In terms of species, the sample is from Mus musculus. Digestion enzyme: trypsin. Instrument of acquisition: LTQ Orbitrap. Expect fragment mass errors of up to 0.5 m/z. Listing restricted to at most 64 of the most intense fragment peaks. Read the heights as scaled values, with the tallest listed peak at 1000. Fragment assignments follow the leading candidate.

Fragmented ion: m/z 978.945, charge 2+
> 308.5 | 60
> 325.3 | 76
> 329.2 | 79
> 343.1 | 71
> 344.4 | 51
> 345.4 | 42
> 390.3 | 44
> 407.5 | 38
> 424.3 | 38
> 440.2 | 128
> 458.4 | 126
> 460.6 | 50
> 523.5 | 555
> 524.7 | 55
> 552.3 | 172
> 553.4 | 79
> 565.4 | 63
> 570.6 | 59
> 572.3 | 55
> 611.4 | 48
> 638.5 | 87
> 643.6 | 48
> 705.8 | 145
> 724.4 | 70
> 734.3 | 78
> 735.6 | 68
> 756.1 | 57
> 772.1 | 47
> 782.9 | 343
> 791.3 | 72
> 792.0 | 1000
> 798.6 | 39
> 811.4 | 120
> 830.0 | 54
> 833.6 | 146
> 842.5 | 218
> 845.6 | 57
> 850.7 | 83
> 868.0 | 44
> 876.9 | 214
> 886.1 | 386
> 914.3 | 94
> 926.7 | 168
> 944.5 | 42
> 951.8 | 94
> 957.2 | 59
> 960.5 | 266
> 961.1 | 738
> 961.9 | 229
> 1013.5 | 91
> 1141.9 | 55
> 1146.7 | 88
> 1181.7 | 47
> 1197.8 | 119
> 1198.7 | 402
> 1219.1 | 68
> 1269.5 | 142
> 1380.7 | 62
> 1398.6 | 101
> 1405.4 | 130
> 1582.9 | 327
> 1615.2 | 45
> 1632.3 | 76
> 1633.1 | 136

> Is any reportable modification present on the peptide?
Yes. Mods: a heavy SILAC label on R21.

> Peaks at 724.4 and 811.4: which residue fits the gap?
A residue mass of 87.0, that of serine (S), matches the observed gap of 87.0.

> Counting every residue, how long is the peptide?
The peptide is 21 residues long.

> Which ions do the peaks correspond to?
  325.3 y3 +GSR[Label:13C(6)]
  424.3 y4 +V
  552.3 y6 +GA
  724.4 y8 +GD
  811.4 y9 +S
  1198.7 y13
  1269.5 y14 +A
  1398.6 y15 +E
  1582.9 y17 +PS
  792.0 y17^2
  842.5 y18^2 +T
  886.1 y19^2 +S
  1146.7 b12
  1405.4 b15 +SGD
  1380.7 y15-H2O
  782.9 y17-H2O^2
  833.6 y18-H2O^2
  876.9 y19-H2O^2
  1013.5 b11-H2O
  926.7 y10 or y20-H2O^2
  553.4 y6 isotope

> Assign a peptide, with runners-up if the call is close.
SVSTPSEAGSQDSGDGAVGSR[Label:13C(6)], probability 99%

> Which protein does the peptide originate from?
Cytoplasmic dynein 1 intermediate chain 2 (Dync1i2, O88487), residues 86 to 106.